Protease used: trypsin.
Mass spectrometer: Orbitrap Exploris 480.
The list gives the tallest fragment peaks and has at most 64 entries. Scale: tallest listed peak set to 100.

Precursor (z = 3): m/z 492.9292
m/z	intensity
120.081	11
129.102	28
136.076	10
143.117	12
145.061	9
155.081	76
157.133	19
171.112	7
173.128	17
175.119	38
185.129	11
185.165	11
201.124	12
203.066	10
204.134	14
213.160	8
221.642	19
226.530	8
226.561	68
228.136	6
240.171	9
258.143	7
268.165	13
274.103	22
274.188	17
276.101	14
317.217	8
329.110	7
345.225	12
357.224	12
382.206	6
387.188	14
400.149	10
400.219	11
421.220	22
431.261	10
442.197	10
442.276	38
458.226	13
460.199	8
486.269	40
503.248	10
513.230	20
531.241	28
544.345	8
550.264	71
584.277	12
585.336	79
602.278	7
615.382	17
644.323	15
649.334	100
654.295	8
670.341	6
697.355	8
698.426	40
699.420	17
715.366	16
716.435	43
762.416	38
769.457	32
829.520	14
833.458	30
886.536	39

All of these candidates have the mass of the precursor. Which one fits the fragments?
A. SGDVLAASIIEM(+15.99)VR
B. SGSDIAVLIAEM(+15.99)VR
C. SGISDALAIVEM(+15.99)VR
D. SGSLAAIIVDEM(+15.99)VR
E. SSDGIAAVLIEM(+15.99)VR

Choice C (SGISDALAIVEM(+15.99)VR).

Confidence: 0.99
Annotated peaks: y1 175.119, y2 274.188, y3 421.220, y4 550.264, y5 649.334, y6 762.416, y7 833.458, b2 145.061, b3 258.143, b5 460.199, b6 531.241, b7 644.323, b8 715.366, y3-CH4SO 357.224, y4-CH4SO 486.269, y5-CH4SO 585.336, y7-CH4SO 769.457, b5-H2O 442.197, b6-H2O 513.230, b8-H2O 697.355, a6 503.248, int SDA 274.103, int ISDA 387.188